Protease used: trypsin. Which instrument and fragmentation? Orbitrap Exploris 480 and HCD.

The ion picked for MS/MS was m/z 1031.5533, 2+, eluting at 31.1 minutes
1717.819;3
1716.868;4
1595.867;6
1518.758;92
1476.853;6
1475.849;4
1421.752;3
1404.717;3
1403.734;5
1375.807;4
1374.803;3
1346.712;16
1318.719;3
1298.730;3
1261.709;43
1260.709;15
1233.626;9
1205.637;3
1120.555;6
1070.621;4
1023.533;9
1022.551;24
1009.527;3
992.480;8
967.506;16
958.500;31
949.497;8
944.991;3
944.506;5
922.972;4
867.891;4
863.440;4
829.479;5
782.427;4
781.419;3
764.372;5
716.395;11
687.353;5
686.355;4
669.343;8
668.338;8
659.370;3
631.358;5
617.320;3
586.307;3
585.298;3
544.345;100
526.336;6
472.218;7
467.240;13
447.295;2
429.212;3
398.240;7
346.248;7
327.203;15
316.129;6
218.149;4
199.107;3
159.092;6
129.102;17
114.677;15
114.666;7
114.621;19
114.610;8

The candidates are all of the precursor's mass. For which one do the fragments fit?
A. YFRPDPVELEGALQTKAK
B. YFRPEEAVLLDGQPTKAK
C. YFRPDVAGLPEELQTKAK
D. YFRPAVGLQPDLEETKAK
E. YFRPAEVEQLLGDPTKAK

Candidate E. b and y ions that find a matching peak: 8 for A, 12 for B, 8 for C, 8 for D and 23 for E.

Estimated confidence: very high
Fragment matches:
y2+	218.149
y3+	346.248
y4+	447.295
y5+	544.345
y6+	659.370
y7+	716.395
y8+	829.479
y10+	1070.621
y12+	1298.730
y15+	1595.867
b3+	467.240
b6+	764.372
b7+	863.440
b8+	992.480
b9+	1120.555
b10+	1233.626
b10++	617.320
b11+	1346.712
b12+	1403.734
b13+	1518.758
b15+	1716.868
b16++	922.972
b17++	958.500
y1-H2O+	129.102
y5-H2O+	526.336
b17-H2O++	949.497
a10+	1205.637
a11+	1318.719
parent-H2O++	1022.551
internal PT	199.107
internal PTK	327.203
internal PTKA	398.240